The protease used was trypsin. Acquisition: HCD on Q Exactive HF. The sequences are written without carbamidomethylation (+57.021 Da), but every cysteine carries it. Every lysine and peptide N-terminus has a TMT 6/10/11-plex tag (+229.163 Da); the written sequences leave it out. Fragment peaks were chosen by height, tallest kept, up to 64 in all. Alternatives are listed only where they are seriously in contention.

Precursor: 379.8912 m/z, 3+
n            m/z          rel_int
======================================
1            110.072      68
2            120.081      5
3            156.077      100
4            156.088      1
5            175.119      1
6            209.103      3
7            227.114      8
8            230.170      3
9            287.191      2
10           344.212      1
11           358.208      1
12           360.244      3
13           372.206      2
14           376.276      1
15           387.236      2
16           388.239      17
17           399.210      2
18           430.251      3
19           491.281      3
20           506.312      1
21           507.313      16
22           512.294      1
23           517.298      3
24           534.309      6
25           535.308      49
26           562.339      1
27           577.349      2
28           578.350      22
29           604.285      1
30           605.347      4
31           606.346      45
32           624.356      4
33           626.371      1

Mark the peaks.
ion	m/z
y1	175.119
y3	399.210
y4	512.294
b2	430.251
b4	626.371
imm H	110.072
intact tag	230.170

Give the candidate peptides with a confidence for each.
AEPVIHSR (prob. 0.98)

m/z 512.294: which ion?
The peak at m/z 512.294 belongs to y4, i.e. the last 4 residues (IHSR), charge 1+.